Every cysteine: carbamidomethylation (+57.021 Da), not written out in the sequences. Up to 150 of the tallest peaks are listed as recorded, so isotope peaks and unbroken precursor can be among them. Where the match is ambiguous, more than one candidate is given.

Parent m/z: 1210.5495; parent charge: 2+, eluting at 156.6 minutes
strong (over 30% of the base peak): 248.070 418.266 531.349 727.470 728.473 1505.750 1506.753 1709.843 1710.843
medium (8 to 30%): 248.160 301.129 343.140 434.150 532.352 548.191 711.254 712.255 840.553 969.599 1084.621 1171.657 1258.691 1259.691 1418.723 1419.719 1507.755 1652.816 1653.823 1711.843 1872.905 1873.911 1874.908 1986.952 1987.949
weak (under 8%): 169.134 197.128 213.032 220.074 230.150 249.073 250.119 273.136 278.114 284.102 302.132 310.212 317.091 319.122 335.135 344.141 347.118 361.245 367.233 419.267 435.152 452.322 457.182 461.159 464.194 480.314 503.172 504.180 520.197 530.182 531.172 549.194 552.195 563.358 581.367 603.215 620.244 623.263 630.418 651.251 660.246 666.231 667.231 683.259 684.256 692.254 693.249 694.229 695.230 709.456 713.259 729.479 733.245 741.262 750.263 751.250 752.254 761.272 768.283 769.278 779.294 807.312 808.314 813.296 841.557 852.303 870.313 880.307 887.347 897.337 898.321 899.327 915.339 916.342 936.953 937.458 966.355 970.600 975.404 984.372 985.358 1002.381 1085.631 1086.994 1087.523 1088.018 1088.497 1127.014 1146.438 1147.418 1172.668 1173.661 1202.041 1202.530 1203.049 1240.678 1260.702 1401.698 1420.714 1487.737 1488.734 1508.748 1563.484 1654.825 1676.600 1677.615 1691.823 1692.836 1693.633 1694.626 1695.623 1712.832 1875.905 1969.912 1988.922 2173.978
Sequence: SCWNYGFSCSSDELPVLGLTK (firm)
Mods: only the fixed ones
Formula: C106H158N26O35S2
Matched intensity: 88%
From protein: Galectin-3-binding protein (LGALS3BP, Q08380)
Species: Homo sapiens
Precursor neutral mass: 2419.084 Da
Order not fixed by the main ion series: S1-C2, T20-K21
Peak labels: {"169.134": "internal PV-CO", "197.128": "internal PV", "220.074": "a2", "230.150": "y2-H2O", "248.070": "b2", "248.160": "y2", "249.073": "b2 M+1", "250.119": "internal NY-CO", "273.136": "internal WN-CO", "278.114": "internal NY", "301.129": "internal WN", "302.132": "internal WN M+1", "310.212": "internal LPV", "319.122": "internal CW-CO", "335.135": "internal NYG", "347.118": "internal CW", "361.245": "y3", "367.233": "internal PVLG", "418.266": "y4", "419.267": "y4 M+1", "434.150": "b3", "435.152": "b3 M+1", "461.159": "internal CWN", "464.194": "internal WNY", "480.314": "internal PVLGL", "520.197": "a4", "530.182": "b4-H2O", "531.349": "y5", "532.352": "y5 M+1", "548.191": "b4", "549.194": "b4 M+1", "581.367": "internal PVLGLT", "630.418": "y6", "683.259": "a5", "684.256": "a5 M+1", "693.249": "b5-H2O", "694.229": "b5-NH3", "695.230": "b5-NH3 M+1", "709.456": "y7-H2O", "711.254": "b5", "712.255": "b5 M+1", "713.259": "b5 M+2", "727.470": "y7", "728.473": "y7 M+1", "729.479": "y7 M+2", "750.263": "b6-H2O", "751.250": "b6-NH3", "752.254": "b6-NH3 M+1", "768.283": "b6", "840.553": "y8", "841.557": "y8 M+1", "887.347": "a7", "897.337": "b7-H2O", "898.321": "b7-NH3", "899.327": "b7-NH3 M+1", "915.339": "b7", "916.342": "b7 M+1", "936.953": "y17^2", "937.458": "y17^2 M+1", "969.599": "y9", "970.600": "y9 M+1", "984.372": "b8-H2O", "985.358": "b8-NH3", "1002.381": "b8", "1084.621": "y10", "1085.631": "y10 M+1", "1171.657": "y11", "1172.668": "y11 M+1", "1202.041": "precursor-NH3^2", "1240.678": "y12-H2O", "1258.691": "y12", "1259.691": "y12 M+1", "1260.702": "y12 M+2", "1401.698": "y13-NH3", "1418.723": "y13", "1419.719": "y13 M+1", "1420.714": "y13 M+2", "1487.737": "y14-H2O", "1488.734": "y14-H2O M+1", "1505.750": "y14", "1506.753": "y14 M+1", "1507.755": "y14 M+2", "1508.748": "y14 M+3", "1652.816": "y15", "1653.823": "y15 M+1", "1654.825": "y15 M+2", "1676.600": "b14-NH3", "1677.615": "b14-NH3 M+1", "1691.823": "y16-H2O", "1692.836": "y16-H2O M+1", "1693.633": "b14", "1694.626": "b14 M+1", "1695.623": "b14 M+2", "1709.843": "y16", "1710.843": "y16 M+1", "1711.843": "y16 M+2", "1872.905": "y17", "1873.911": "y17 M+1", "1874.908": "y17 M+2", "1875.905": "y17 M+3", "1969.912": "y18-NH3", "1986.952": "y18", "1987.949": "y18 M+1"}

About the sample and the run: Sample species: Homo sapiens. Experimental condition: strain: OVCAR433; material: exosomes from cell culture; health: epithelial ovarian cancer; method: Q Exactive LC-MS/MS. The data were collected using HCD fragmentation.